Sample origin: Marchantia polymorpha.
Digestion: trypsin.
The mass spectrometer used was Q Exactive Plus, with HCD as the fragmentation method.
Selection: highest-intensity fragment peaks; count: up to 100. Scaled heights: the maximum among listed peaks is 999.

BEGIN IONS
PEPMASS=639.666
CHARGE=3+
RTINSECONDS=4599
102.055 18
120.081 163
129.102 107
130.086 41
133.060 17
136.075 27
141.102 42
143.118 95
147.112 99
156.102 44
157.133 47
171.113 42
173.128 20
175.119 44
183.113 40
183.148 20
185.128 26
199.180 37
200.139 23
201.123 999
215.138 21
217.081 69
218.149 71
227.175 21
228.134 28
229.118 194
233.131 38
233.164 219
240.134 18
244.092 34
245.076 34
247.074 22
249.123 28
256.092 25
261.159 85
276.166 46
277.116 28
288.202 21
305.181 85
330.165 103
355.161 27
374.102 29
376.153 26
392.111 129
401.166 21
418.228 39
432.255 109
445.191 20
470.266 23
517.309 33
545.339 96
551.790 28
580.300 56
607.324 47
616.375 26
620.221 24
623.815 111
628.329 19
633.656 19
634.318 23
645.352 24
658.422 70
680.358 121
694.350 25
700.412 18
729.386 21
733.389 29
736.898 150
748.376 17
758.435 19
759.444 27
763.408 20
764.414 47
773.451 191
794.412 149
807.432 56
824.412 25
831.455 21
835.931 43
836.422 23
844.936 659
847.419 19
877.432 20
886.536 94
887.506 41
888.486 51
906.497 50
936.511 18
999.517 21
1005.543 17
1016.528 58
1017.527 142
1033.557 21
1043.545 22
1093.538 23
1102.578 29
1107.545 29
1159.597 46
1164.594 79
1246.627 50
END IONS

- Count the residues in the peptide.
  Residues: 18.

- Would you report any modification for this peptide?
  The answer is no.

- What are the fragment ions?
  y1 +K: 147.112
y2 +A: 218.149
y3 +S: 305.181
y7: 748.376
y8 +E: 877.432
y10 +PK: 1102.578
y10++: 551.790
y11 +G: 1159.597
y11++: 580.300
y12 +S: 1246.627
y12++: 623.815
y13++ +L: 680.358
y14++ +L: 736.898
y15++ +D: 794.412
y16++ +T: 844.936
b2 +DI: 229.118
b3 +T: 330.165
b4 +D: 445.191
y1-H2O: 129.102
y1-NH3: 130.086
y2-H2O: 200.139
y16-H2O++: 835.931
y16-NH3++: 836.422
a2: 201.123
parent-H2O+++: 633.656
int(LL-CO): 199.180
int(IT): 215.138
int(TD): 217.081
int(LL): 227.175
imm E: 102.055

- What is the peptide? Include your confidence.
  DITDLLSGPKEEQSVSAK
Confidence: 99%
Alternative assignments: n/a
Probable co-eluting peptide: DEM(+15.99)IDIIGVTR/2 at m/z 639.32, with y1 175.119, b2 245.076, y2 276.166, b3 392.111, y4 432.255, y5 545.339, b5 620.221, y6 658.422, y7 773.451, y8 886.536